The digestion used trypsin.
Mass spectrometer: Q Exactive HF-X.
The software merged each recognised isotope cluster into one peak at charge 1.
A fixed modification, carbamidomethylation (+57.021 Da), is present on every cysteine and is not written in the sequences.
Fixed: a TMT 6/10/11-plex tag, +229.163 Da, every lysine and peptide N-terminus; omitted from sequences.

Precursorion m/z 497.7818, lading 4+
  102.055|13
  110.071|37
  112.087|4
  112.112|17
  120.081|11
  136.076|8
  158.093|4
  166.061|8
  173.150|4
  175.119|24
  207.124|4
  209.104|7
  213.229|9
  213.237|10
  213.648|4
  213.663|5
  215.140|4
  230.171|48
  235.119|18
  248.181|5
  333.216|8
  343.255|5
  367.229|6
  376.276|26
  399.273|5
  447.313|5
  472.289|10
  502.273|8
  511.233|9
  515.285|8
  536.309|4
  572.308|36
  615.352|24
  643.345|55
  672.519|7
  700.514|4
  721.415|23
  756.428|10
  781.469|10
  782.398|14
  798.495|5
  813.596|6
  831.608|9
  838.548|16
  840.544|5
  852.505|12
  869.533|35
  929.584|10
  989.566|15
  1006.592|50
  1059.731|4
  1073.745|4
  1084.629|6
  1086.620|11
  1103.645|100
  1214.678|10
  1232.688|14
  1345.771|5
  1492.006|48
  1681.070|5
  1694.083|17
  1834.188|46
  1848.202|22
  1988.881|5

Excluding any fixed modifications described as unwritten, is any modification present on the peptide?
No.

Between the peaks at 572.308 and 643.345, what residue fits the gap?
The residue mass of alanine (A) is 71.037, which matches the gap of 71.037.

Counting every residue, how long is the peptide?
17 amino acid residues.

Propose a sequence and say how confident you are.
MPGGALEPHAGLRPLSR (confidence 99%)

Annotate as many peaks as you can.
1103.645: y_10
643.345: b_5
1006.592: y_9
230.171: intact tag
110.071: immonium H
572.308: b_4
869.533: y_8
175.119: y_1
615.352: a_5
235.119: internal-PH
989.566: y_9-NH3
1232.688: y_11
102.055: immonium E
852.505: y_8-NH3
1086.620: y_10-NH3
472.289: y_4
781.469: y_7-NH3
1214.678: y_11-H2O
756.428: b_6
333.216: a_1
515.285: b_3
209.104: internal-HA
1345.771: y_12
798.495: y_7
207.124: internal-PH-CO
112.087: immonium R-NH3
158.093: y_1-NH3

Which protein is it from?
Protein FAM83H (FAM83H, Q6ZRV2), residues 362 to 378.